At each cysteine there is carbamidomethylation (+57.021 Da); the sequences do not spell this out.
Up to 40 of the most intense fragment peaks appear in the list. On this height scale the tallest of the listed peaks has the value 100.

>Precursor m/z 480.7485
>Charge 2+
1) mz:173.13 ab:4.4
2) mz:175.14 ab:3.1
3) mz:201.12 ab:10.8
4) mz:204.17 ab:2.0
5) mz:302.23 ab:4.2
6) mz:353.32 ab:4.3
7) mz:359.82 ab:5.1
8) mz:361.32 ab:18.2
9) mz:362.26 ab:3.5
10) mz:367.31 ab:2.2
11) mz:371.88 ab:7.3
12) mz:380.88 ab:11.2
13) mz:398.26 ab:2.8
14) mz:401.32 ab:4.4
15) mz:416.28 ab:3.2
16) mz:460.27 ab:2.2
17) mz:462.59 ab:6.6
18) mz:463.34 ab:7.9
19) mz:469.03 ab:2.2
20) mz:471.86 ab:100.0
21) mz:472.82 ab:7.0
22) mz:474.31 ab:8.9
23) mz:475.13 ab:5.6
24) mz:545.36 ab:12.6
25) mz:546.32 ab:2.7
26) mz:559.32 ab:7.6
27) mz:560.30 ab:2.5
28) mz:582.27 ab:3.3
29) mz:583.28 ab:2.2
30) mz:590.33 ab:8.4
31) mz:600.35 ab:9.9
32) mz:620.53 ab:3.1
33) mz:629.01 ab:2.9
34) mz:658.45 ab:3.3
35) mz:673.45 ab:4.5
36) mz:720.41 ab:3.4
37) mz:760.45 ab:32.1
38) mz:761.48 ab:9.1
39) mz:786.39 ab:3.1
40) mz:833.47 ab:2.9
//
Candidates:
* AESQAIWR	99%
Modifications: none
Molecular formula: C42H65N13O13
Calculated monoisotopic mass: 959.4825 Da
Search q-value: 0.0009
From protein: 3-oxoacyl-[acyl-carrier-protein] synthase (CGI_10028247, K1PR08)
Location: 324-331
Species: Magallana gigas
Precursor neutral mass: 959.482 Da
Order taken from the database: A1-E2
Explained peaks:
y1+: 175.14
y2+: 361.32
y3+: 474.31
y4+: 545.36
y5+: 673.45
y6+: 760.45
y6++: 380.88
b2+: 201.12
b4+: 416.28
b6+: 600.35
b7+: 786.39
b4-H2O+: 398.26
b6-H2O+: 582.27
a2+: 173.13
p-H2O++: 471.86
y2+ isotope: 362.26
y4+ isotope: 546.32
y6+ isotope: 761.48

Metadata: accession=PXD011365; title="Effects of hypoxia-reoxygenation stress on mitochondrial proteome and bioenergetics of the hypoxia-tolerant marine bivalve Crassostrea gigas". Origin (species): Magallana gigas. Conditions of this sample: material: gill mitochondria; extract: phosphoprotein-enriched mitochondrial proteins. Cleaved with trypsin. Expect fragment mass errors of up to 0.5 m/z.